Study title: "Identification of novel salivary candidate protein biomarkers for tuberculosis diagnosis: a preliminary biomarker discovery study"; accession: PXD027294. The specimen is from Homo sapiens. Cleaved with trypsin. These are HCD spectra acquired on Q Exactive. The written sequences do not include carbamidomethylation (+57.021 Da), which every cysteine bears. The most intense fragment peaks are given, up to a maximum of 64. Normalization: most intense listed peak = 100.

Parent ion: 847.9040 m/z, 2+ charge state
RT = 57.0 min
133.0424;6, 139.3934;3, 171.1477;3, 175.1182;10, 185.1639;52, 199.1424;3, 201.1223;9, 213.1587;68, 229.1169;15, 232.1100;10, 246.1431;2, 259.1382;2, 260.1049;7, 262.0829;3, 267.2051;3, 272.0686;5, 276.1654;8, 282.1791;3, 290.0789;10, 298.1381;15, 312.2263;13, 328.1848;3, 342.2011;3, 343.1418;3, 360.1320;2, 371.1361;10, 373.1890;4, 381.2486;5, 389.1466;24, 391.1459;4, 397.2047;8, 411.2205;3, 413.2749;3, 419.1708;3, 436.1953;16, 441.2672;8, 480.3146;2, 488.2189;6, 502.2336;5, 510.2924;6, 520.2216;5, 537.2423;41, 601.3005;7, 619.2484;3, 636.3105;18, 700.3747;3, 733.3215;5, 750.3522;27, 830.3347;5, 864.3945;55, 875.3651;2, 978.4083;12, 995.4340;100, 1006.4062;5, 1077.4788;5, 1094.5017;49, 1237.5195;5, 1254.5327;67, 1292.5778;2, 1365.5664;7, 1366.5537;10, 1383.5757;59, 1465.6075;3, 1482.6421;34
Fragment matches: 995.4340 (y8), 213.1587 (b2), 1254.5327 (y10), 1383.5757 (y11), 864.3945 (y7), 185.1639 (a2), 1094.5017 (y9), 537.2423 (y4), 1482.6421 (y12), 750.3522 (y6), 389.1466 (internal-VEC), 636.3105 (y5), 436.1953 (y3), 229.1169 (internal-VE), 312.2263 (b3), 978.4083 (y8-NH3), 290.0789 (internal-EC), 1366.5537 (y11-NH3), 371.1361 (internal-VEC-H2O), 232.1100 (internal-CV-CO), 175.1182 (y1), 201.1223 (internal-VT), 276.1654 (y2), 441.2672 (b4), 260.1049 (internal-CV), 1365.5664 (y11-H2O), 601.3005 (b5), 133.0424 (imm. C(cam)), 733.3215 (y6-NH3), 272.0686 (internal-EC-H2O), 1077.4788 (y9-NH3), 391.1459 (internal-CVM), 262.0829 (internal-TC), 419.1708 (y3-NH3), 199.1424 (internal-VV), 1465.6075 (y12-NH3), 413.2749 (a4), 171.1477 (internal-VV-CO), 328.1848 (internal-VVE), 360.1320 (internal-MNN), 259.1382 (y2-NH3)
Sequence: LVVECVMNNVTCTR, probability 0.99
Mods: only the fixed ones
Calculated mass: 1693.7950 Da
Mass error: -0.9 ppm
Bonds covered: 12 of 13
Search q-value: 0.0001
From protein: Fatty acid-binding protein 5 (FABP5, Q01469)
Location: 116-129
Precursor neutral mass: 1693.793 Da
Order not shown by the fragments: L1-V2